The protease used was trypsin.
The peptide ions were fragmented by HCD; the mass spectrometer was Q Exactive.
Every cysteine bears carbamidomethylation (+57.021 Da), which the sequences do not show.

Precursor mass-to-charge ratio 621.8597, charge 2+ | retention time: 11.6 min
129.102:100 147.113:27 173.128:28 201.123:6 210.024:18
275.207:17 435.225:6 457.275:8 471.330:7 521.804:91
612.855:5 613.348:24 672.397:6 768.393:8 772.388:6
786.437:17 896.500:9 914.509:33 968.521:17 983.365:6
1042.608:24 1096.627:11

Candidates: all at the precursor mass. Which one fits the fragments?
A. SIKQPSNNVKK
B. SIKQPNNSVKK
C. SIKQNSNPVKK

Option: C; peptide: SIKQNSNPVKK. Matches among the b and y ions: 11 for A, 11 for B and 14 for C.

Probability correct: 0.99
Peaks accounted for: 129.102 is y1-H2O, 147.113 is y1, 173.128 is a2, 201.123 is b2, 275.207 is y2, 435.225 is b8^2, 457.275 is b4, 471.330 is y4, 521.804 is y9^2, 612.855 is precursor-H2O^2, 613.348 is precursor-NH3^2, 672.397 is y6, 772.388 is b7, 786.437 is y7, 896.500 is y8-H2O, 914.509 is y8, 968.521 is b9, 1042.608 is y9, 1096.627 is b10